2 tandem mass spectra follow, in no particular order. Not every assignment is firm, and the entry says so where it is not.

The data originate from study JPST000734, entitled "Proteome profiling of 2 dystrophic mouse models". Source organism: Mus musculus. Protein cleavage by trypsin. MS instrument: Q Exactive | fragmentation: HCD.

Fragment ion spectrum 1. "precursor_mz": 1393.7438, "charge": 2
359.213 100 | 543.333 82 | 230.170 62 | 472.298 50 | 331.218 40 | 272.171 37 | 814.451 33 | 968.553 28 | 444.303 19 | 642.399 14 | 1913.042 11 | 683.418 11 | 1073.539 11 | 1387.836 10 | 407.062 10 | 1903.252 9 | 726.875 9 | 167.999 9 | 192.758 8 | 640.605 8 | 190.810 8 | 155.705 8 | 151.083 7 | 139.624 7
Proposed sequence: [TMT6plex]-EIAVGDSEGQIVIYDVGEQIAVPR
Probability: 0.90
Runners-up: none close
Chemical formula: C120[13C]4H201N30[15N]O41 | Monoisotopic mass: 2785.4701 Da | Mass error: +1.1 ppm | Neutral mass: 2785.473 Da | Residues whose order the peaks leave open: G5-D6, S7-D15, V16-E18, Q19-V22, P23-R24
Peaks accounted for:
y2: 272.17
y6: 683.42
y9: 968.55
b1: 359.21
b2: 472.30
b3: 543.33
b4: 642.40
b6: 814.45
a1: 331.22
a2: 444.30
tag ion: 230.17

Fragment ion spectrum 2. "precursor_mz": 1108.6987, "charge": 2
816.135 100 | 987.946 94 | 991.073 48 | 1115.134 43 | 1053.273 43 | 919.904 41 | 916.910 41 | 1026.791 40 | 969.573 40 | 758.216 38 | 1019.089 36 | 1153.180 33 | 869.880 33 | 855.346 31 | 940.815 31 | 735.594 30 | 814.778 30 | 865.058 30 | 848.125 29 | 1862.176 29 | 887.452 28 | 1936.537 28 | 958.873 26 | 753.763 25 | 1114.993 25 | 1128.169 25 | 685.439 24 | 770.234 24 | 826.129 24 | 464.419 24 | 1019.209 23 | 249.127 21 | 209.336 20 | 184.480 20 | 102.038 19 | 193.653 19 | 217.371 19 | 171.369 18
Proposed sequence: unidentified
Neutral mass: 2215.383 Da